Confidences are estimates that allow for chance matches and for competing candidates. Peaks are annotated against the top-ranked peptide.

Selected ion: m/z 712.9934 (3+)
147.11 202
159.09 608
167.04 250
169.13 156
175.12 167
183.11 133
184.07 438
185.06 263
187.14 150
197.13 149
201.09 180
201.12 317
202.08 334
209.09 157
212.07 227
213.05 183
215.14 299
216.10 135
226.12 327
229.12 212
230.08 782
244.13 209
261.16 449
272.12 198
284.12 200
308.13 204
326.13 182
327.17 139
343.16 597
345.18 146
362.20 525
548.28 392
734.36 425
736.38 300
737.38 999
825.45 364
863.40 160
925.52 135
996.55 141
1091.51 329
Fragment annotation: 147.11 = y1, 261.16 = y2, 362.20 = y3, 548.28 = y4, 734.36 = y5, 863.40 = y6, 1091.51 = y8, 230.08 = b2, 343.16 = b3, 244.13 = y2-NH3, 345.18 = y3-NH3, 212.07 = b2-H2O, 213.05 = b2-NH3, 326.13 = b3-NH3, 202.08 = a2, 201.12 = internal DL-CO, 216.10 = internal NT, 229.12 = internal DL, 159.09 = immonium W
Ranked matches:
- NDLMDNNTKDLEWWTNK: confident
Elemental formula: C92H137N25O32S; Calculated monoisotopic mass: 2135.9582 Da; Matched intensity: 55%; Cleavages seen: 9 of 16; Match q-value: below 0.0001; Taxon: Priestia megaterium

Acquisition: The sample was sourced from Priestia megaterium NBRC 15308 = ATCC 14581. Recorded for this sample: strain: NBRC 15308 (ATCC 14581). Proteins were proteolysed with trypsin. Instrument: Q Exactive.